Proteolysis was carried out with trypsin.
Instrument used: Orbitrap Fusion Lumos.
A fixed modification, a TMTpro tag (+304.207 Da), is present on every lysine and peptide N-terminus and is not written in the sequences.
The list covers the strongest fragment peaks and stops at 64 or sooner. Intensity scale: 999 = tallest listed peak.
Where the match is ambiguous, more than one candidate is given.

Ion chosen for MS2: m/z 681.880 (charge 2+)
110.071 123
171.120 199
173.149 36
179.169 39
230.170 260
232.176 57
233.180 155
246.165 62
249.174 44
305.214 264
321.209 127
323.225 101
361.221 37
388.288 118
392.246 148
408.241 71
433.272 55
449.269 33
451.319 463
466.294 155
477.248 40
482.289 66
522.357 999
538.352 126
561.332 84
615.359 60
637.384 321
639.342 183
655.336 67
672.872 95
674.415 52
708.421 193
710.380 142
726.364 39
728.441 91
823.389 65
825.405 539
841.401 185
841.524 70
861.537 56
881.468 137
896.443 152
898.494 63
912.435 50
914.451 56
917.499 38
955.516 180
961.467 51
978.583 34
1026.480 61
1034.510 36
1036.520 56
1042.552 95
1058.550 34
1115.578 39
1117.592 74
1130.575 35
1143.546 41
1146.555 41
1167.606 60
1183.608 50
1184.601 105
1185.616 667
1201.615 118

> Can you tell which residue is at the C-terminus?
It is lysine (K).

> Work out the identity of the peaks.
y1 = 451.319, y2 = 522.357, y3 = 637.384, b1 = 392.246, b2 = 449.269, b3 = 639.342, b5 = 841.401, b6 = 912.435, b5-H2O = 823.389, prec-H2O^2+ = 672.872, cleaved tag = 305.214

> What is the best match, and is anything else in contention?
{"SGW[+3.9949]SDAK": "90%"}

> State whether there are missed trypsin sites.
It has none.

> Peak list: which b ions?
b1, b2, b3, b5 and b6.

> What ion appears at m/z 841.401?
For m/z 841.401, the assignment is b5: the first 5 residues (SGWSD), charge 1+.

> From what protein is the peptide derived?
Zinc finger protein 653 (Znf653, Q6YND2), residues 74 to 80; the same sequence is also encoded elsewhere (other genes: 2).